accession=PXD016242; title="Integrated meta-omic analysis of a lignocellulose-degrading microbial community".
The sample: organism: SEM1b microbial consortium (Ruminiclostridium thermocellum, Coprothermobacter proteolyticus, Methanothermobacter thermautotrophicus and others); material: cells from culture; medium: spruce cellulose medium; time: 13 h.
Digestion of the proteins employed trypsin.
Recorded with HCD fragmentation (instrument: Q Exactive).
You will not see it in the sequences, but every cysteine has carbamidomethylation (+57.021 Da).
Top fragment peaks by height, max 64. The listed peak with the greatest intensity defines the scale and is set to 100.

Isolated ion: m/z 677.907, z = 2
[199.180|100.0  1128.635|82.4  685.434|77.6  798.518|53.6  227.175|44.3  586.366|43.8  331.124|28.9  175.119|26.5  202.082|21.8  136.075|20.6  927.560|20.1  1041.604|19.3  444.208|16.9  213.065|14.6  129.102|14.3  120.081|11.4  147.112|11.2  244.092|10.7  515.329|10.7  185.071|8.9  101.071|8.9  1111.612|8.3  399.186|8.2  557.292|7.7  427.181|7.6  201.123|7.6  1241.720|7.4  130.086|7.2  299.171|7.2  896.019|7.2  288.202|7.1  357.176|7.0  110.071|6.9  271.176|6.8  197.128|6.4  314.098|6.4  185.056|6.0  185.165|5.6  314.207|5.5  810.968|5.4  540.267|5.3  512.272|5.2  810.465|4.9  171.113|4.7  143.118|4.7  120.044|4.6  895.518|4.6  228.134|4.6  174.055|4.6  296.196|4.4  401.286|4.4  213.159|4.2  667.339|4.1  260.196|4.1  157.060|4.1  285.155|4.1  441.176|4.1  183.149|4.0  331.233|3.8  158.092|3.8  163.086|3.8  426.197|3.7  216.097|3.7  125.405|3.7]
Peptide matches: no peptide assigned